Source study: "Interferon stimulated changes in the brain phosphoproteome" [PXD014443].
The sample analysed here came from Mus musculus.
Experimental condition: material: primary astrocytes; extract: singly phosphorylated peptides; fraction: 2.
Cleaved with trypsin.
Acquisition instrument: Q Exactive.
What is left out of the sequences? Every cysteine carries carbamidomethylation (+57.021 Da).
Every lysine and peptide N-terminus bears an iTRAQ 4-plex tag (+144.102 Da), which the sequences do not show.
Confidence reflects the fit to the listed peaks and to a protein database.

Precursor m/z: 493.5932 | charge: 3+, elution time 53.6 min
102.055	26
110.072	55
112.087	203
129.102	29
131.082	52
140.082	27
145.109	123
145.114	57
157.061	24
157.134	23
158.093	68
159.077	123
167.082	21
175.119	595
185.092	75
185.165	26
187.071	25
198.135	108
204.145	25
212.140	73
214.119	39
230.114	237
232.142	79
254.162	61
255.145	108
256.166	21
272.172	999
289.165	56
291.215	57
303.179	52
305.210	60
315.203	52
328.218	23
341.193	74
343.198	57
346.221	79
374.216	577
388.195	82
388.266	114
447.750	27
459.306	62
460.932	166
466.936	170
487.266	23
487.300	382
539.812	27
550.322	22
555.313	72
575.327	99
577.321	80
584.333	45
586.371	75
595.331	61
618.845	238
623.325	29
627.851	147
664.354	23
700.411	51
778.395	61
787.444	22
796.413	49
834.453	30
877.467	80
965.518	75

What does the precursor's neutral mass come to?
Subtract 1.00728 from the m/z and multiply the result by 3: 1477.758 Da.

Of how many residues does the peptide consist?
Residue count: 12.

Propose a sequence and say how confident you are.
#1 SAAIVNSPRS[Phospho]PR (85%)
#2 SAAIVNS[Phospho]PRSPR (10%)

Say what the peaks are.
175.119 -> y1+, 272.172 -> y2+, 232.142 -> b1+, 303.179 -> b2+, 374.216 -> b3+, 487.300 -> b4+, 586.371 -> b5+, 700.411 -> b6+, 787.444 -> b7+, 158.093 -> y1-NH3+, 254.162 -> y2-H2O+, 255.145 -> y2-NH3+, 341.193 -> y3-H3PO4+, 447.750 -> y8-H3PO4++, 539.812 -> y10-H3PO4++, 575.327 -> y11-H3PO4++, 555.313 -> b10-H3PO4++, 204.145 -> a1+, 346.221 -> a3+, 459.306 -> a4+, 460.932 -> parent-H3PO4+++, 167.082 -> internal SP-H2O, 185.092 -> internal SP, 214.119 -> internal VN, 256.166 -> internal AAI, 112.087 -> imm(R-NH3), 145.109 -> intact tag